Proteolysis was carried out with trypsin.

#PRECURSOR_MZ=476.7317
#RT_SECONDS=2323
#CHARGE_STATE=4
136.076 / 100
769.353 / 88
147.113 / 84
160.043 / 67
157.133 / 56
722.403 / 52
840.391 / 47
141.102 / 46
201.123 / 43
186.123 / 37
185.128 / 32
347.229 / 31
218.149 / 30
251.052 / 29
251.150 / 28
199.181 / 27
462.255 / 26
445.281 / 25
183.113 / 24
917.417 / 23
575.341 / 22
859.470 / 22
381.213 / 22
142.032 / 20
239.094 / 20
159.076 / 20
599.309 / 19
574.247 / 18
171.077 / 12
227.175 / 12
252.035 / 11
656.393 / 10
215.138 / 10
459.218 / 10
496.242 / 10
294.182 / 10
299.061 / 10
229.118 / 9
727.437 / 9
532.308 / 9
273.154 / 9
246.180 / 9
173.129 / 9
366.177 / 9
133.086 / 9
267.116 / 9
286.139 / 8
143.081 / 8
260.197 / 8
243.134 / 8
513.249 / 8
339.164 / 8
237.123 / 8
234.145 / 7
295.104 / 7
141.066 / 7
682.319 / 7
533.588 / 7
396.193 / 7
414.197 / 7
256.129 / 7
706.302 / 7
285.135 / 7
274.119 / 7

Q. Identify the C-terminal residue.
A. It is lysine (K).

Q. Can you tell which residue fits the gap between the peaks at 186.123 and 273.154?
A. The spacing of 87.031 matches serine (S), whose residue mass is 87.032.

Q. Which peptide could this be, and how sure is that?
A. (cam)-KSEGDNEDLHFLDTVK 85%; else K(cam)SEGDNEDLHFLDTVK 5%
Localization is not certain.

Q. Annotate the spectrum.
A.
| m/z | ion |
|---|---|
| 147.113 | y1 |
| 722.403 | y6 |
| 186.123 | b1 |
| 347.229 | y3 |
| 462.255 | y4 |
| 575.341 | y5 |
| 859.470 | y7 |
| 574.247 | b5 |
| 459.218 | b4 |
| 273.154 | b2 |
| 246.180 | y2 |
| 366.177 | int DLH |
| 513.249 | int DLHF |
| 256.129 | b2-17 |

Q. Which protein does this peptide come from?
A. Fumarate reductase flavoprotein subunit (frdA, O06913, Helicobacter pylori), residues 60 to 75.

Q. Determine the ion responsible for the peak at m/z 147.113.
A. m/z 147.113, ion y1, the last residue (K), charge 1+.

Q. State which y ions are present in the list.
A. y1, y2, y3, y4, y5, y6 and y7.